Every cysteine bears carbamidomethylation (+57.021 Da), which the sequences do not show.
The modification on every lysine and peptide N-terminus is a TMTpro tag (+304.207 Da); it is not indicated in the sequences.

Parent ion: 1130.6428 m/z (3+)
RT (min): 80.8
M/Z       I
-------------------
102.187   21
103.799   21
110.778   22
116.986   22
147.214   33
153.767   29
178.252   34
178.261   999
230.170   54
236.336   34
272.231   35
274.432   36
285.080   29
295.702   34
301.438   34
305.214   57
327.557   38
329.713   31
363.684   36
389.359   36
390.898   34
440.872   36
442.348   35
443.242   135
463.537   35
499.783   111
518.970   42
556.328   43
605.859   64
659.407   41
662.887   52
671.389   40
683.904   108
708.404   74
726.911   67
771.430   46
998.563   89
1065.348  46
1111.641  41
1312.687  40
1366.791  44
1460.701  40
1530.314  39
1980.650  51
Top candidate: IDTHNIIVNQLVFPDPEKPCK
Probability: 90%
Modified residues: only the fixed ones
Error: +2.0 ppm
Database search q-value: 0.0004
Source protein: ATPase GET3 (Get3, O54984)
Taxon: Mus musculus
Precursor neutral mass: 3388.907 Da
Order not fixed by the main ion series: I1-H4, L11-D15, P16-K18, P19-K21
Annotation:
tag ion: 305.214
b5^2+: 443.242
b6^2+: 499.783
b7^2+: 556.328
b8^2+: 605.859
int. PEK: 659.407
b9^2+: 662.887
y6^2+: 683.904
y3: 708.404
b10^2+: 726.911
b4: 771.430
b6: 998.563
b7: 1111.641
y6: 1366.791

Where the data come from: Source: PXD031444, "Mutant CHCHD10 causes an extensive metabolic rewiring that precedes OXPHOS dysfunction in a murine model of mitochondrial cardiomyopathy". This one is from Mus musculus. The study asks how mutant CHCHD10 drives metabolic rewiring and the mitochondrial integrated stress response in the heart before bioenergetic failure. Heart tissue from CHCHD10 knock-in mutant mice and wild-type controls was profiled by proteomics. Sample details: material: heart. Peptides were produced with trypsin as the protease. MS/MS on Orbitrap Fusion Lumos, fragmentation by HCD.